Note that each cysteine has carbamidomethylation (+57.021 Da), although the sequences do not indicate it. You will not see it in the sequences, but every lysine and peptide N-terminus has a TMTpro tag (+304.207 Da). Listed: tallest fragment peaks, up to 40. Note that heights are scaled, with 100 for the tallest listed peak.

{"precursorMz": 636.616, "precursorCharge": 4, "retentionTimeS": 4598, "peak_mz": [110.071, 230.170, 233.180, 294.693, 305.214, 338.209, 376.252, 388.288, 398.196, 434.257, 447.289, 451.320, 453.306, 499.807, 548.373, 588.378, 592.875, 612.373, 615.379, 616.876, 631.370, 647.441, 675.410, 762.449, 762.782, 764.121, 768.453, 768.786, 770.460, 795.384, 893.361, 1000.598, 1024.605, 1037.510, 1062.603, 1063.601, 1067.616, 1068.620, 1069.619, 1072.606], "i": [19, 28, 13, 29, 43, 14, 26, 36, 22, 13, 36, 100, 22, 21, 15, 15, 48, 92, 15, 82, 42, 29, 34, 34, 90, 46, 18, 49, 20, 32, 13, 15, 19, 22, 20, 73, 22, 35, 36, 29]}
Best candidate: AAPAQVRPPS[Phospho]PGNIRPVK
Confidence in the match: 90%
PTMs: phosphorylation on S10
Calculated monoisotopic mass: 2542.4394 Da
Explained intensity: 26%
From protein: Ensconsin (MAP7, Q14244)
Protein positions: 356-373
Residues whose order the peaks leave open: P3-A4, Q5-R7, P8-S10, P11-R15, P16-V17
Marked peaks: y1 = 451.320, y8^2 = 592.875, tag ion = 305.214, b10-H3PO4^2 = 631.370, b2 = 447.289, y3 = 647.441, b1 = 376.252, b7^2 = 499.807, b4 = 615.379

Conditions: The material is from Homo sapiens. Recorded for this sample: material: cortical organoids. The sample was digested using trypsin. These are HCD spectra acquired on Orbitrap Fusion Lumos.